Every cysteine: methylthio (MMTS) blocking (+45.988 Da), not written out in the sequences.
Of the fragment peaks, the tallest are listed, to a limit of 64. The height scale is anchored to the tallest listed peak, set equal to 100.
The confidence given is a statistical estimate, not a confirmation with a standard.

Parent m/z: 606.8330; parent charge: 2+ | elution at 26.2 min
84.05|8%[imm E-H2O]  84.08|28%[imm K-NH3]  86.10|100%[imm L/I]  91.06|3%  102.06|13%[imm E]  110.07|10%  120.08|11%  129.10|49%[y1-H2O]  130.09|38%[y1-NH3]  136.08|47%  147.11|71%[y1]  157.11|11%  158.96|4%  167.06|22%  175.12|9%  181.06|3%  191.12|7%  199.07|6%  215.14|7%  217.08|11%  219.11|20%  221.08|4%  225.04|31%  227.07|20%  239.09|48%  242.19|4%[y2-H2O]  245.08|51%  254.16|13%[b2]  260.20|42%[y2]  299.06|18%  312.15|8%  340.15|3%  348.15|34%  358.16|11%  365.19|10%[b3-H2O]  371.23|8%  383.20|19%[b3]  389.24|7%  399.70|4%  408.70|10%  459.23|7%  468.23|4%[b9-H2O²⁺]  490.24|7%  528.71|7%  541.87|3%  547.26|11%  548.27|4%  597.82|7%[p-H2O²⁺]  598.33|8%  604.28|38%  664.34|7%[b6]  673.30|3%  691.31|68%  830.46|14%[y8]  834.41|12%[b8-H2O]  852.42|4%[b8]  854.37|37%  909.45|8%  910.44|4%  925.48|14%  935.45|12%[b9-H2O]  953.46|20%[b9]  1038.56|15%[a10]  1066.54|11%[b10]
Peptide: RPEPPSTSTLK
P(correct): 0.99
Lower-ranked matches: nothing close
Modified residues: none | Elemental formula: C52H89N15O18 | Monoisotopic mass: 1211.6510 Da | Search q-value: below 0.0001 | Protein match: E3 ubiquitin-protein ligase RAD18 (RAD18, Q9NS91) | Protein's organism: Homo sapiens

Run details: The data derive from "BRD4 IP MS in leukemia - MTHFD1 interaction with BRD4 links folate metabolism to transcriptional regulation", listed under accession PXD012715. Organism of origin: Homo sapiens. Recorded for this sample: material: nuclear extract of leukemia cells; extract: BRD4 immunopurification, on-bead digest. The peptides come from proteins digested with trypsin. Recorded with HCD fragmentation (instrument: Q Exactive).